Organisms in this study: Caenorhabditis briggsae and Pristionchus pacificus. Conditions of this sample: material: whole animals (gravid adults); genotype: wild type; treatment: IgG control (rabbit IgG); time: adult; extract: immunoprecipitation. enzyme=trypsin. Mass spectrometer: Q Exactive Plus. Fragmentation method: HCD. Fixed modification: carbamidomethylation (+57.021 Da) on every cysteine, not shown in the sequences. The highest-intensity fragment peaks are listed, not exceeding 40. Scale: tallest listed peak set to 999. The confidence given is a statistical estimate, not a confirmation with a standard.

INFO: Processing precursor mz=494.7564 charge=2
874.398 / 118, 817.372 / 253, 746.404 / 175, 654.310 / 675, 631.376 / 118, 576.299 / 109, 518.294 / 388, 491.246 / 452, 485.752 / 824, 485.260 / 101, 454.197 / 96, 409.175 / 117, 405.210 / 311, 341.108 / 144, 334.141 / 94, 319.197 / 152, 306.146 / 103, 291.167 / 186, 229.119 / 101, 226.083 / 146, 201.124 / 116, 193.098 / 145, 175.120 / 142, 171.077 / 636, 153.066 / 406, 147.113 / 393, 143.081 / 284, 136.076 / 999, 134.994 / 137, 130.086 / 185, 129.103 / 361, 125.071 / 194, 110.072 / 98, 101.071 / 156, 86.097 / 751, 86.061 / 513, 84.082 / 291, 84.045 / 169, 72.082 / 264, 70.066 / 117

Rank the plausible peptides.
QNDLLNSGK - high, 99%

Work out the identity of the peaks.
147.113 y1, 291.167 y3, 405.210 y4, 518.294 y5, 631.376 y6, 746.404 y7, 129.103 y1-H2O, 130.086 y1-NH3, 226.083 b2-NH3, 341.108 b3-NH3, 454.197 b4-NH3, 101.071 a1, 485.752 precursor-H2O(2+), 84.045 imm Q-NH3, 84.082 imm K-NH3, 86.097 imm L/I

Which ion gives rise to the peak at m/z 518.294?
What appears at m/z 518.294 is y5, namely the last 5 residues (LNSGK), charge 1+.